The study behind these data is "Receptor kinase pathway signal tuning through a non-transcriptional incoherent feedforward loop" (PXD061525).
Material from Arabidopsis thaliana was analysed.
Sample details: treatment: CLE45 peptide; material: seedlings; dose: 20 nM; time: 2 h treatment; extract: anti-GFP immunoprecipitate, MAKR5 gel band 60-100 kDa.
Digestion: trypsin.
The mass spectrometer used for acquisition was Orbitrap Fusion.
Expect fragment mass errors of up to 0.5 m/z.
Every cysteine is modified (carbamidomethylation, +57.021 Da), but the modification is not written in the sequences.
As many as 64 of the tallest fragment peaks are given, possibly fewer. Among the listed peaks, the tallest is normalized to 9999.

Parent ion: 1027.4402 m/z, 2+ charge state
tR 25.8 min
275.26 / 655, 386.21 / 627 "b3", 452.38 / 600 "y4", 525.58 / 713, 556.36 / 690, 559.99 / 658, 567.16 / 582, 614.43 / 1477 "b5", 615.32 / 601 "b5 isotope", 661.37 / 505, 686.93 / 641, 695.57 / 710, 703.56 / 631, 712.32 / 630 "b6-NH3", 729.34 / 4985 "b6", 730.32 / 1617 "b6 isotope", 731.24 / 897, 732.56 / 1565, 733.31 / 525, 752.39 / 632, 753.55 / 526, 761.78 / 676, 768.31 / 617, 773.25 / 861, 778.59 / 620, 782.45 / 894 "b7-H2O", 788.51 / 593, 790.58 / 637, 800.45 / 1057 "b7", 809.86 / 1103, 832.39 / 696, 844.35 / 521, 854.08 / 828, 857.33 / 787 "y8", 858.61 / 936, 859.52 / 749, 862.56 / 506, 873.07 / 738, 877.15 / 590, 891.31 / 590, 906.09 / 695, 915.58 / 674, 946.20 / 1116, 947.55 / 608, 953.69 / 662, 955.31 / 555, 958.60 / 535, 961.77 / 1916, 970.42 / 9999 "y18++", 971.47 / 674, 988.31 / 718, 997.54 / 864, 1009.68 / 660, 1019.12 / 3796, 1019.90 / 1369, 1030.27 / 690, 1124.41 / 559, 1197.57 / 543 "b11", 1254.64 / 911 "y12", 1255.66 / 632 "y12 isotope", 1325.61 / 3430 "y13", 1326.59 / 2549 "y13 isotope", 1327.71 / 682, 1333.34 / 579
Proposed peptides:
- DNRNNDAPGNENGFSGGYR	90%
Elemental formula: C82H120N30O33; Calculated mass: 2052.8634 Da; Precursor mass error: +1.2 ppm; Bond coverage: 7 of 18; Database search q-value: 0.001; Observed mass: 2052.866 Da; Residues the ladder does not order: N2-R3, P8-E11, N12-S15, G16-R19